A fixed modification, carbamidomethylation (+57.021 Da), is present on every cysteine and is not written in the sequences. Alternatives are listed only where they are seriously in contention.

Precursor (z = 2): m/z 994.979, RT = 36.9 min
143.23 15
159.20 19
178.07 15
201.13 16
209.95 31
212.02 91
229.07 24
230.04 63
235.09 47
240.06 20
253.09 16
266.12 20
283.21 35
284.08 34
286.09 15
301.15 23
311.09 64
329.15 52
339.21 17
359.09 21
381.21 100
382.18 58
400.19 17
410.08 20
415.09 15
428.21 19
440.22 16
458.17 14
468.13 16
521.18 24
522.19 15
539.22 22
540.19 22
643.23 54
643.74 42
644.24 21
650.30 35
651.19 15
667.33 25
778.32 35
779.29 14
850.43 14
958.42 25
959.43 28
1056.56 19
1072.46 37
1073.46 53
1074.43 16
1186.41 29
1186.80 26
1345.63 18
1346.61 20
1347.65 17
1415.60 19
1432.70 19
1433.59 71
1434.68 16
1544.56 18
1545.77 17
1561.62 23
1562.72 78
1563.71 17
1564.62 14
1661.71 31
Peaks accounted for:
143.23 b2
212.02 b3-H2O
230.04 b3
266.12 y2-H2O
301.15 a4
311.09 b4-H2O
329.15 b4
381.21 y3
400.19 a5
410.08 b5-H2O
428.21 b5
521.18 y5-H2O
539.22 y5 or b6-H2O
644.24 b7
650.30 y6-NH3
651.19 y6-NH3 M+1
667.33 y6
778.32 y7-NH3
779.29 y7-NH3 M+1
958.42 y8
959.43 y17 2+
1072.46 y9
1345.63 y11
1415.60 y12-NH3
1432.70 y12
1433.59 b13-NH3
1434.68 b13-NH3 M+1
1544.56 y13-NH3
1561.62 y13
Rank 1: AASVVESCINYQQGTPHK
Chance of being right: 99%
Could also be: none in contention
Formula: C84H133N25O29S; Theoretical neutral mass: 1987.9422 Da; Share of listed intensity explained: 51%; Bond coverage: 11 of 17; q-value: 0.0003

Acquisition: The protein sample was treated with trypsin for digestion. Fragmented by HCD. Fragment tolerance: 0.5 m/z.